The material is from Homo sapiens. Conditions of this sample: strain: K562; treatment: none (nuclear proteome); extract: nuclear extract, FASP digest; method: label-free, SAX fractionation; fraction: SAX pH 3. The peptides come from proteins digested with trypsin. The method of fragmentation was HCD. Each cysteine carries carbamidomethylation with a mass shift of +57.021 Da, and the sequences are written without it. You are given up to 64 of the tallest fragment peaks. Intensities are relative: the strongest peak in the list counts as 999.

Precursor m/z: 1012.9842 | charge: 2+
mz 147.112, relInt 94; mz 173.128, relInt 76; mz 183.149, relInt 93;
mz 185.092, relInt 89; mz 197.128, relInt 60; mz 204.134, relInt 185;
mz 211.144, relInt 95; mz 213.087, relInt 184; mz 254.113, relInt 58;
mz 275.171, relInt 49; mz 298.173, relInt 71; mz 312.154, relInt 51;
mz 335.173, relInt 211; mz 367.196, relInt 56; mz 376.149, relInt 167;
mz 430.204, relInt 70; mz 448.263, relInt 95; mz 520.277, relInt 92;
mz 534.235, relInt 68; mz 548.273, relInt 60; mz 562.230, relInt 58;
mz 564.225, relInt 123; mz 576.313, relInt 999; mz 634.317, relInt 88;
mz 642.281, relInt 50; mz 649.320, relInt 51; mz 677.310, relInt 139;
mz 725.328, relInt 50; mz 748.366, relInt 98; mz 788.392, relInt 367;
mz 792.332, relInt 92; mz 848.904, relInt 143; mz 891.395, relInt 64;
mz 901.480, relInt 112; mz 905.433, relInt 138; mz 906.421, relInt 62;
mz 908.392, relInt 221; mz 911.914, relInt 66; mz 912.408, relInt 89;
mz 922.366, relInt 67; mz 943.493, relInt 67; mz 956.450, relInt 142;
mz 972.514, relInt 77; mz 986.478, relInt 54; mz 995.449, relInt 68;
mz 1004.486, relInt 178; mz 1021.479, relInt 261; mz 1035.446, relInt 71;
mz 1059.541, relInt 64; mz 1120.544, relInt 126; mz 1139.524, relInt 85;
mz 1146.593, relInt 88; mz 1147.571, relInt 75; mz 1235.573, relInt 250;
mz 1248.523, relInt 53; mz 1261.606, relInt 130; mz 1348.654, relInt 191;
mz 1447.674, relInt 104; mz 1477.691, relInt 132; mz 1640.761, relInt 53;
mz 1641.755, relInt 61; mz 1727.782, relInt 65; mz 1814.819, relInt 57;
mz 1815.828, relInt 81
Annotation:
1021.479 y9
1235.573 y11
908.392 y8
335.173 y3
1348.654 y12
204.134 y2
1004.486 b9
956.450 y17++
677.310 b6
905.433 b8
1477.691 y13
1120.544 y10
564.225 internal-PSSYE
748.366 y7
448.263 y4
211.144 b2
147.112 y1
183.149 a2
520.277 a5
185.092 internal-PS
634.317 y6
1815.828 y16 iso1
298.173 b3
1727.782 y15
1641.755 y14 iso1
548.273 b5
1814.819 y16
367.196 b4-H2O
986.478 b9-H2O
1640.761 y14
649.320 a6
Suggested sequence: LPSSYELDVLCNGEIMGK
Estimated confidence: 99%
Mods: only the fixed ones | Bond coverage: 16 of 17 | Protein match: Polycomb group RING finger protein 5 (PCGF5, Q86SE9) | Location: 186-203 | Protein's organism: Homo sapiens